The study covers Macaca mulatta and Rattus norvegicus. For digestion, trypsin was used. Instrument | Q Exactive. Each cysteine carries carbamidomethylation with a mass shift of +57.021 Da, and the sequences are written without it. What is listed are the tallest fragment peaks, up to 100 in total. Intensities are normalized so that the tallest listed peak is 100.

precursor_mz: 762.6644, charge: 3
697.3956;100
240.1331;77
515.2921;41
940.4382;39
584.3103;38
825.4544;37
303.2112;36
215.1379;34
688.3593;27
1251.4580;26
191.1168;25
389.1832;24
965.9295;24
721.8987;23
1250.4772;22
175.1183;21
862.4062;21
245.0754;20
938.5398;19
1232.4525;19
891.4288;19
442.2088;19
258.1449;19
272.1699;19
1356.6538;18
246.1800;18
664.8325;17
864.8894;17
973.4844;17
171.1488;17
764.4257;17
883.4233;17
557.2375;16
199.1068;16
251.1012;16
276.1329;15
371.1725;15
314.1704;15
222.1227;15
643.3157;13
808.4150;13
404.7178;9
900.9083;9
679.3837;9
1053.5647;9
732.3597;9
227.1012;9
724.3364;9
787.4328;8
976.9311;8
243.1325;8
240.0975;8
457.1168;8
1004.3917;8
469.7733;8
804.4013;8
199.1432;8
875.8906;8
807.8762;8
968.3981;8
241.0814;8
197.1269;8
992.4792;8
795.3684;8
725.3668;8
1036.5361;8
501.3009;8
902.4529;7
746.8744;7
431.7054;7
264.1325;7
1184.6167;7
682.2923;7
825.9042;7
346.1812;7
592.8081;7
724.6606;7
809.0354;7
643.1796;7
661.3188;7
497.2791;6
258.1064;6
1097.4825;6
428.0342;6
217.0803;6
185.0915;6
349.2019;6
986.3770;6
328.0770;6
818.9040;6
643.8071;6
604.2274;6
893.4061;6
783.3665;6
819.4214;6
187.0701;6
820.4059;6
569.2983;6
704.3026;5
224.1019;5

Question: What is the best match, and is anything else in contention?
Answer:
  EKMADEQGDMDLQIS[Phospho]PDRK 0.99

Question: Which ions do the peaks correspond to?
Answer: 697.3956 -> y6-H3PO4, 240.1331 -> b2-H2O, 515.2921 -> y4, 584.3103 -> y5-H3PO4, 825.4544 -> y7-H3PO4, 303.2112 -> y2, 389.1832 -> b3, 965.9295 -> y17-H3PO4++, 1250.4772 -> b11, 245.0754 -> int. DE, 938.5398 -> y8-H3PO4, 1232.4525 -> b11-H2O, 442.2088 -> b4-H2O, 258.1449 -> b2, 1356.6538 -> y12-H3PO4, 864.8894 -> y15-H3PO4++, 557.2375 -> b5-H2O, 371.1725 -> b3-H2O, 1053.5647 -> y9-H3PO4, 240.0975 -> int. EQ-H2O, 1004.3917 -> b9, 469.7733 -> y8-H3PO4++, 795.3684 -> y6, 1036.5361 -> y8, 1184.6167 -> y10-H3PO4, 682.2923 -> y5, 592.8081 -> y10-H3PO4++, 497.2791 -> y4-H2O, 258.1064 -> int. EQ, 217.0803 -> int. DE-CO, 349.2019 -> y6-H3PO4++, 986.3770 -> b9-H2O, 187.0701 -> int. AD, 704.3026 -> b6

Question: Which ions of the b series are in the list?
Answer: b2, b3, b6, b9 and b11.